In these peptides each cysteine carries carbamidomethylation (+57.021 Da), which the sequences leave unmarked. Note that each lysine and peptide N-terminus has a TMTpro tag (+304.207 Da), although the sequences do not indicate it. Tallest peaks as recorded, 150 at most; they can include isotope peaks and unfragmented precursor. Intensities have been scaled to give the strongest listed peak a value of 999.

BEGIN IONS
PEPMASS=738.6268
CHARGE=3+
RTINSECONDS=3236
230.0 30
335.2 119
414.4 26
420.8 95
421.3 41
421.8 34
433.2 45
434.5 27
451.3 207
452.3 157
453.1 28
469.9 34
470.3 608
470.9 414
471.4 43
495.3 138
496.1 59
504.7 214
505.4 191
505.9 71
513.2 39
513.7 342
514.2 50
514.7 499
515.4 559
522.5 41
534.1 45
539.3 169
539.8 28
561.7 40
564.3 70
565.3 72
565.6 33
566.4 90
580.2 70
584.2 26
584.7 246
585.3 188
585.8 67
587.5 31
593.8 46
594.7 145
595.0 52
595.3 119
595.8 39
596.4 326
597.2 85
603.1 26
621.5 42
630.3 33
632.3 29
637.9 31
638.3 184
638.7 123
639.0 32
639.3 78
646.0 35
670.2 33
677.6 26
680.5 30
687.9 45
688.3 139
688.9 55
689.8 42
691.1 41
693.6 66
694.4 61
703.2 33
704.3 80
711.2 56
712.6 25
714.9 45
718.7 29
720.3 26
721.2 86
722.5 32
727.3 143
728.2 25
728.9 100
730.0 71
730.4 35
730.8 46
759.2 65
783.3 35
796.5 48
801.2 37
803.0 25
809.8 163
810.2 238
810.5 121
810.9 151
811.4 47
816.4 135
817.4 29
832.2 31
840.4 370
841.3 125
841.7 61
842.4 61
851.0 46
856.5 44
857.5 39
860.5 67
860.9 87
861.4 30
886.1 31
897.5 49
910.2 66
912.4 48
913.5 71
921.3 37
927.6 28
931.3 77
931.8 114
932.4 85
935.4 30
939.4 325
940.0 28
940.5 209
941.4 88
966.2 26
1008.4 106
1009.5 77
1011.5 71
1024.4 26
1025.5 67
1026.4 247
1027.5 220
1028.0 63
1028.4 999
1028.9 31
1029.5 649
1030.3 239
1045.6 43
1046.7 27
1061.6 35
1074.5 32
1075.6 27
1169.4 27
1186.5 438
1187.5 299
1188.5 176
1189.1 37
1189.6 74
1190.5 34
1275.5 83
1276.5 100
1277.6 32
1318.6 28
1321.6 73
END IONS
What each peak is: y2 +CR = 335.2, y3 +C = 495.3, y4 +T = 596.4, y6 +GY = 816.4, y8 +PD = 1028.4, y8++ = 514.7, y9++ +C = 594.7, y10 +S = 1275.5, y10++ = 638.3, b2 +CD = 580.2, b4 +ME = 840.4, b4++ = 420.8, b5 +V = 939.4, b5++ = 470.3, b6 +S = 1026.4, b6++ = 513.7, b7 +C = 1186.5, b11++ = 810.2, b6-H2O = 1008.4, b7-H2O++ = 584.7, y3 isotope = 496.1, y4 isotope = 597.2, y6 isotope = 817.4, b4 isotope = 841.3, b6-H2O isotope = 1009.5, b7 isotope = 1187.5
Peptide call: CDMEVSCPDGYTCCR
Certainty: very strong, 99%
Modifications: only the fixed ones | Formula: C80[13C]7H137N23[15N]2O32S5 | Monoisotopic mass: 2212.8641 Da | Precursor error: -2.5 ppm | Bond coverage: 9 of 14 | Source protein: Progranulin (GRN, P28799) | Taxon: Homo sapiens | Neutral mass: 2212.859 Da

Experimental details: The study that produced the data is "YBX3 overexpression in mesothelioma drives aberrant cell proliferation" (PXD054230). Origin (species): Homo sapiens. Experimental condition: material: cultured cells; mixed conditions: mesothelioma patient-derived cell lines 7T, 8T, 13T and healthy primary control cells. Protein digestion was performed with trypsin. Which instrument and fragmentation? Orbitrap Fusion Lumos and CID. Low-resolution MS/MS; allow 0.5 m/z on fragment masses.